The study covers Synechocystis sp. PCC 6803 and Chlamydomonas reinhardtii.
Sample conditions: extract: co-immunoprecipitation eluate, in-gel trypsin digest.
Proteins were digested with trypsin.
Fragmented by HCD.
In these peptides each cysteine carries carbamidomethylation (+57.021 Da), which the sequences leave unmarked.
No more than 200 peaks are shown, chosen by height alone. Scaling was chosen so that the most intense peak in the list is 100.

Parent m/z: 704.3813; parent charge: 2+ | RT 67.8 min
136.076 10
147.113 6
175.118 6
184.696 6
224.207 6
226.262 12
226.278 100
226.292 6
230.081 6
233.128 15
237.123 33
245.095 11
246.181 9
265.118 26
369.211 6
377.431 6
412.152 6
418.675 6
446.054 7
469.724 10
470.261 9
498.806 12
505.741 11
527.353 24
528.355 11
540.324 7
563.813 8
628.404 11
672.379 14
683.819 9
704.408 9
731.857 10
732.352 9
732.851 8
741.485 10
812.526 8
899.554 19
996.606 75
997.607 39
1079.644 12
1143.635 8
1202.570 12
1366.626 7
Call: TYM(ox)PSAITPALVK
ID confidence: firm
Mods: oxidation on M3 | Theoretical neutral mass: 1406.7479 Da | Intensity explained: 58% | Bonds covered: 9 of 12 | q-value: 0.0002 | Organism: Chlamydomonas reinhardtii | Precursor neutral mass: 1406.748 Da | Order not fixed by the main ion series: T1-Y2, P9-L11
Annotated peaks:
- 136.076: imm(Y)
- 147.113: y1
- 237.123: a2
- 245.095: int M(ox)P
- 246.181: y2
- 265.118: b2
- 369.211: int PSAI
- 412.152: b3
- 470.261: int PSAIT
- 498.806: y10(2+)
- 527.353: y5
- 528.355: y5 isotope
- 563.813: y11-17(2+)
- 628.404: y6
- 672.379: parent-64(2+)
- 741.485: y7
- 812.526: y8
- 899.554: y9
- 996.606: y10
- 997.607: y10 isotope
- 1079.644: y11-64
- 1143.635: y11